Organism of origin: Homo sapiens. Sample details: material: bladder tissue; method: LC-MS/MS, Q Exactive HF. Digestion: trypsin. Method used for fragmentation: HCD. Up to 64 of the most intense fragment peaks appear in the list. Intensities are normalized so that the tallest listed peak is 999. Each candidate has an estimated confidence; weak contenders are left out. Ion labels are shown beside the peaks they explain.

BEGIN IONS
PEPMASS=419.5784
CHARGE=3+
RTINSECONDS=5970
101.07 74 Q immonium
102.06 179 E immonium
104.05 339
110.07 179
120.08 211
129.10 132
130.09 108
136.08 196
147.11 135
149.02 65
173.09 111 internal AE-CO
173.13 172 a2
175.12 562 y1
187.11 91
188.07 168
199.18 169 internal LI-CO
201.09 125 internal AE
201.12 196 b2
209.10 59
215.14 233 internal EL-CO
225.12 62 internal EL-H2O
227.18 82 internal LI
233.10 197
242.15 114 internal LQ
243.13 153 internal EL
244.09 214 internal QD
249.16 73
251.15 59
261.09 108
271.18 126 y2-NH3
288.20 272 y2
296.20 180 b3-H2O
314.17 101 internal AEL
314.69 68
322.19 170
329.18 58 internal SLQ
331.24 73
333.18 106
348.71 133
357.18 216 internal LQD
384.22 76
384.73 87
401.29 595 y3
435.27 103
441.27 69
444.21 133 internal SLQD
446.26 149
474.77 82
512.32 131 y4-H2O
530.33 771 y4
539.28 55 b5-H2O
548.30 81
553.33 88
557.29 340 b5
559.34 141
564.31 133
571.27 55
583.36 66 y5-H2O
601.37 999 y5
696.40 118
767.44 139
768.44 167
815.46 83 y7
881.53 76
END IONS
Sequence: LSLQDVAELIR
Confidence in the match: 0.99
Formula: C55H97N15O18; Precursor error: -0.2 ppm; Share of listed intensity explained: 61%; From protein: NAD-dependent protein deacetylase sirtuin-3, mitochondrial (SIRT3, Q9NTG7)